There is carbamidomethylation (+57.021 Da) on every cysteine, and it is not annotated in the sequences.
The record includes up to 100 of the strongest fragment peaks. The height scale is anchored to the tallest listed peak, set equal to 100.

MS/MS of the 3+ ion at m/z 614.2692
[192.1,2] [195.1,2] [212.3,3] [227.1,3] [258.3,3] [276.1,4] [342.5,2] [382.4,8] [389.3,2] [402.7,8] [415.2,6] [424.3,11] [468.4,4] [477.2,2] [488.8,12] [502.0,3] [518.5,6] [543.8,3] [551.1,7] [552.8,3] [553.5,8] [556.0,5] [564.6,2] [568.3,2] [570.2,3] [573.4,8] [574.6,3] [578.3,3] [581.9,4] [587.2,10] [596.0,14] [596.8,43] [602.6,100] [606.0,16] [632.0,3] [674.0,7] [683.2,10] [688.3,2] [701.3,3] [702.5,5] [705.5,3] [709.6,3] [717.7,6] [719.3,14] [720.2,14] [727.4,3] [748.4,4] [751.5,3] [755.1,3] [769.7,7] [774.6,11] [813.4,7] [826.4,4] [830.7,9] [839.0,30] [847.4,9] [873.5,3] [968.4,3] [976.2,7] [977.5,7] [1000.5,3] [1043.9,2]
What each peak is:
mz,ion
276.1,y2
389.3,y3
719.3,y6
847.4,y7
683.2,y11++
748.4,y12++
477.2,b4
701.3,y6-H2O
587.2,b5-H2O
839.0,b14-H2O++
424.3,y7++ or b7-H2O++
488.8,y8++ or b8-H2O++
Candidates, best first: {"ESEMKMEEQSDQLEK": 0.99}
Mods: none | Calculated mass: 1839.7866 Da | Precursor error: -0.5 ppm | Bond coverage: 6 of 14 | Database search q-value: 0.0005 | Order not fixed by the main ion series: E1-E3, K5-E8, S10-Q12, E14-K15

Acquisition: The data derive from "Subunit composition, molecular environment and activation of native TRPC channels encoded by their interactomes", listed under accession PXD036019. The study's record names Mus musculus and Rattus norvegicus. Recorded for this sample: material: brain plasma membrane-enriched fraction; genotype: wild type; extract: solubilised in ComplexioLyte CL-91. Digestion was done with trypsin. Low-resolution MS/MS; allow 0.5 m/z on fragment masses.